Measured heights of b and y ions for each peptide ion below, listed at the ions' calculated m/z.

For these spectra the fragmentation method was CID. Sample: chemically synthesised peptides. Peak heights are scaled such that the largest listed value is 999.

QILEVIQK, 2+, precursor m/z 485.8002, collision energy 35
147.113	96	y1
242.150	255	b2
244.166	32	y4 2+
275.171	361	y2
355.234	64	b3
365.229	819	y6 2+
388.255	957	y3
487.324	21	y4
583.345	32	b5
616.366	999	y5
696.429	21	b6
729.451	978	y6
824.488	53	b7
842.535	11	y7

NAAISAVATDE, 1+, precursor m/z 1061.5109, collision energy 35
370.208	50	b4
435.172	50	y4
457.241	20	b5
528.278	280	b6
534.241	80	y5
605.278	80	y6
627.346	999	b7
692.310	310	y7
698.383	519	b8
799.431	729	b9
805.394	150	y8
876.431	120	y9
914.458	989	b10
947.468	20	y10

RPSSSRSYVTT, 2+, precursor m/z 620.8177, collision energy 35
221.113	54	y2
254.161	36	b2
336.183	91	b6 2+
379.699	73	b7 2+
461.230	73	b8 2+
483.245	18	y4
510.765	182	b9 2+
515.257	18	b5
542.767	91	y10 2+
561.289	636	b10 2+
570.277	999	y5
671.358	18	b6
900.442	36	y8
987.474	91	y9
1084.527	327	y10